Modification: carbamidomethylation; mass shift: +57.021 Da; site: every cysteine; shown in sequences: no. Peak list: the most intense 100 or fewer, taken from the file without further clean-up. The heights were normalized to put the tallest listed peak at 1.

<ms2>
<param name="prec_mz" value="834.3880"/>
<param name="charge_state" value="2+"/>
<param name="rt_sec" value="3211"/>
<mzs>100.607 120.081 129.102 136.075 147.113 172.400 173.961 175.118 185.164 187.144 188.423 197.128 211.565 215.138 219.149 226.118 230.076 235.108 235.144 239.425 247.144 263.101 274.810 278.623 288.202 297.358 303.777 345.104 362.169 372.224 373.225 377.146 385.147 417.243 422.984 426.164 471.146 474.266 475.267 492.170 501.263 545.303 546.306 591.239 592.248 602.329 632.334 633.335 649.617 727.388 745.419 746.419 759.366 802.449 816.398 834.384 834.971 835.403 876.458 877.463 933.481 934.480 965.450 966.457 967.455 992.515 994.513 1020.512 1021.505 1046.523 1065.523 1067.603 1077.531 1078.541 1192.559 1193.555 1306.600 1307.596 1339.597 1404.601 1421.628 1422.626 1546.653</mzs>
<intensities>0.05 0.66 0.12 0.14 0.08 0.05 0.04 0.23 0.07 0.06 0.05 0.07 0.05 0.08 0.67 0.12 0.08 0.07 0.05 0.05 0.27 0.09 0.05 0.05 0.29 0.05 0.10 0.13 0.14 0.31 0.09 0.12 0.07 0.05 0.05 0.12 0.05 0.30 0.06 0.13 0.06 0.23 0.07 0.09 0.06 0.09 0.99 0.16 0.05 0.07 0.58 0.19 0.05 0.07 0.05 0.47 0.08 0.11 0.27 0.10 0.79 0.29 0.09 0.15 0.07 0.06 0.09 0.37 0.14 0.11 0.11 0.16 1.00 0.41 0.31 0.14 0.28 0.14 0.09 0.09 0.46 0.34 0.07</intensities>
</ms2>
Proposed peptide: VFDNDGSGMISAGELR
Probability correct: 99%
Mods: none | Formula: C69H110N20O26S | Theoretical neutral mass: 1666.7621 Da | Matched intensity: 74% | Backbone bonds with an ion: 14 of 15 | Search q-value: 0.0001 | Protein match: Myosin-2 essential light chain-like (LOC116290646, A0A6P8HLU3) | Protein positions: 94-109 | Observed mass: 1666.761 Da | Residues whose order the peaks leave open: V1-F2
Ions assigned: imm. F at 120.081, y1 at 175.118, a2 at 219.149, internal DN at 230.076, internal FD-28 at 235.108, b2 at 247.144, internal FD at 263.101, y2 at 288.202, internal DND at 345.104, b3 at 362.169, internal FDN at 377.146, y3 at 417.243, y4 at 474.266, y4 isotope at 475.267, internal FDND at 492.170, y5 at 545.303, y5 isotope at 546.306, b5 at 591.239, y6 at 632.334, y6 isotope at 633.335, y7 at 745.419, y7 isotope at 746.419, p^2 at 834.384, y8 at 876.458, y8 isotope at 877.463, y9 at 933.481, y9 isotope at 934.480, y10 at 1020.512, y11 at 1077.531, y11 isotope at 1078.541, y12 at 1192.559, y12 isotope at 1193.555, y13 at 1306.600, y13 isotope at 1307.596, y14-17 at 1404.601, y14 at 1421.628, y14 isotope at 1422.626

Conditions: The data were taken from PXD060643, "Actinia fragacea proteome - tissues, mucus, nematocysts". Species: Actinia fragacea. The sample: material: nematocysts; extract: SDT buffer protein extract, trypsin digest. The digesting enzyme was trypsin. The instrument in this experiment was Q Exactive HF.